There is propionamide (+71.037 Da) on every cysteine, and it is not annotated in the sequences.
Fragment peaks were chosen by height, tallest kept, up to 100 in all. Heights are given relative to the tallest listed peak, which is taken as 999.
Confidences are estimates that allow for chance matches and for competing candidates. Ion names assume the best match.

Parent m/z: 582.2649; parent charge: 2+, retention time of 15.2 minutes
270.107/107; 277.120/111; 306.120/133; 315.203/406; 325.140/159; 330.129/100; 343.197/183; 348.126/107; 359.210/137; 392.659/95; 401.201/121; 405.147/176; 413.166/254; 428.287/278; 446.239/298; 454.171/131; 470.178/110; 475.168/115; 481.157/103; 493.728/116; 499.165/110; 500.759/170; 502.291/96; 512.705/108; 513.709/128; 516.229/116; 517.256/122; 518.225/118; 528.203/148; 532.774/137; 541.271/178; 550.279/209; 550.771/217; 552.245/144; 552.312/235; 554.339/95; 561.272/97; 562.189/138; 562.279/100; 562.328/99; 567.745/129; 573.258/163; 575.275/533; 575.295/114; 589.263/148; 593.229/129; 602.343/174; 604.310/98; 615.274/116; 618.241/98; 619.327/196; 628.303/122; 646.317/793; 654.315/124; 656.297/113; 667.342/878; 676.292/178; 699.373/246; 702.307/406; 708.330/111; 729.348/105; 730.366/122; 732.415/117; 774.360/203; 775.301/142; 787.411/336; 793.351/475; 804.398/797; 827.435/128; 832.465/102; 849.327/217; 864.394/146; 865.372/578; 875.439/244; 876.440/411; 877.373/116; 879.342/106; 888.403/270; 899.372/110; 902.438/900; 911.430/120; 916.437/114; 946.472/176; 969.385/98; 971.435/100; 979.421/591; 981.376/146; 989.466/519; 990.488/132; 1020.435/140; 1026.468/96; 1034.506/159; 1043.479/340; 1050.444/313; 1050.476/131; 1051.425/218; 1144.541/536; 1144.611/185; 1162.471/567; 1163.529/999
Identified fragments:
  359.210 y3
  446.239 y4
  518.225 b5
  561.272 a6
  573.258 prec-H2O++
  575.275 y5
  589.263 b6
  628.303 y6-H2O
  646.317 y6
  654.315 b7-CH4SO
  793.351 y7
  864.394 y8
  979.421 y9
  1050.444 y10
Call: LADAM(+15.99)AESPSR
Estimated probability: 90%
Close rivals: -
Modified residues: oxidation on M5
Monoisotopic mass: 1162.5288 Da
Share of listed intensity explained: 18%
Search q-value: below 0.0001
Protein match: BCAS3 microtubule associated cell migration factor (BCAS3, Q9H6U6)
Position in protein: 862-872

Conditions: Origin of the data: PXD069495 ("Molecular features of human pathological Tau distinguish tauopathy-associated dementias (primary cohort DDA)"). The sample originates from Homo sapiens. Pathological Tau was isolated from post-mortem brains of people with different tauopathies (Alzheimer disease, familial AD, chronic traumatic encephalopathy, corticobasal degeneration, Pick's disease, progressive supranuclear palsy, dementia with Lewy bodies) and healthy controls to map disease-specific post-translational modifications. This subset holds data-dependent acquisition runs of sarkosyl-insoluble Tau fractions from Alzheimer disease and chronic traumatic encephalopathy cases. Recorded for this sample: material: cerebral cortex; clinical group: chronic traumatic encephalopathy; extract: sarkosyl-insoluble fraction. Peptides were produced with trypsin as the protease. Analysis was carried out on timsTOF Pro.